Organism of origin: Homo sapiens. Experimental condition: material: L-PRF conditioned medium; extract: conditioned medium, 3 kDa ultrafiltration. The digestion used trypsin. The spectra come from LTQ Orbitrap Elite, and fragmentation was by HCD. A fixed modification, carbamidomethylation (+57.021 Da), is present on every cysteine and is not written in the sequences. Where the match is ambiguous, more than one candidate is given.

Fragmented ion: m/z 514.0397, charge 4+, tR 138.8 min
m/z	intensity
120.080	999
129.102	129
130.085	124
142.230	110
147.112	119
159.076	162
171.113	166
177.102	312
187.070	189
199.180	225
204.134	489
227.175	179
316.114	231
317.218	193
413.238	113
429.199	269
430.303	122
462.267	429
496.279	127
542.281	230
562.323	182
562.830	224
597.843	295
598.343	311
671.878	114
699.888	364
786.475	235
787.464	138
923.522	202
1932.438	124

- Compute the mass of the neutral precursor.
  It is 2052.130 Da, since (m/z − 1.00728) × 4 gives that value.

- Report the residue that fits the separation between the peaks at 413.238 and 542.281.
  Observed difference: 129.043. Matching residue: glutamate (E). Residue mass: 129.043.

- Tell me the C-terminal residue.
  That is lysine (K).

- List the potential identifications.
  ILGEELGFASLHDLQLLGK
Posterior probability: 0.99

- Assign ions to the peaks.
  120.080 = immonium F, 129.102 = y1-H2O, 130.085 = y1-NH3, 147.112 = y1, 159.076 = internal-AS, 171.113 = internal-LG, 187.070 = internal-GE, 199.180 = a2, 204.134 = y2, 227.175 = b2, 316.114 = internal-GEE, 317.218 = y3, 413.238 = b4, 429.199 = internal-LGEE, 430.303 = y4, 462.267 = y8++, 542.281 = b5, 562.323 = y10++, 562.830 = y10++ isotope, 597.843 = y11++, 598.343 = y11++ isotope, 699.888 = y13++, 786.475 = y7, 923.522 = y8

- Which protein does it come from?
  Apolipoprotein B-100 (APOB, P04114), residues 779 to 797.

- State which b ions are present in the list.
  b2, b4 and b5.